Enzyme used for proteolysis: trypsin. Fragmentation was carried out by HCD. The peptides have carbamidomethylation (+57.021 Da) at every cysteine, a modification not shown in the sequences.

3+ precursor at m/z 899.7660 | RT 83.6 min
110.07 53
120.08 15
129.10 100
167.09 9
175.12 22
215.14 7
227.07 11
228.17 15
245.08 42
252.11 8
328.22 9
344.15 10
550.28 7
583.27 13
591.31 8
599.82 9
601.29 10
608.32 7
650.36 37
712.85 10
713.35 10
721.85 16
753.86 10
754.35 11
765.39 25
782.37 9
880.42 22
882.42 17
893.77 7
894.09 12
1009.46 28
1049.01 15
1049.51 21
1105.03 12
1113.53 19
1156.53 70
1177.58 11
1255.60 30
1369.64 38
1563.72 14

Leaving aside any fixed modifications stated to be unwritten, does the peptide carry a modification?
Yes, this peptide has deamidation on N17.

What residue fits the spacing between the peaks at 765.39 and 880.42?
The observed gap, 115.03, agrees with the residue mass of asparagine (N) with deamidation, 115.03.

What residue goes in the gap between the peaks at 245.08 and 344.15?
Measured gap 99.07 versus residue mass 99.07: a match to valine (V).

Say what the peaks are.
immonium H 110.07 | immonium F 120.08 | y1 175.12 | b2-H2O 227.07 | internal-VK 228.17 | b2 245.08 | internal-HN 252.11 | b3 344.15 | b5-H2O 583.27 | b5 601.29 | y5 650.36 | b13-H2O 2+ 712.85 | b13-H2O 2+ 13C 713.35 | b13 2+ 721.85 | y12 2+ 753.86 | y12 2+ 13C 754.35 | y6 765.39 | y13 2+ 782.37 | y7 880.42 | y15 2+ 882.42 | precursor-H2O 3+ 893.77 | precursor-NH3 3+ 894.09 | y8 1009.46 | y18 2+ 1049.01 | y18 2+ 13C 1049.51 | y19-NH3 2+ 1105.03 | y19 2+ 1113.53 | y9 1156.53 | y20 2+ 1177.58 | y10 1255.60 | y11 1369.64 | y13 1563.72

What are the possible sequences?
EDVKESFVSLGHNVFEN[Deamidated]DSFLQR
Confidence: 99%

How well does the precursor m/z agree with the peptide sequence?
The expected m/z is 899.7646, making the error +1.6 ppm.

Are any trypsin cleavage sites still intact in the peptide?
1 in total, after K4.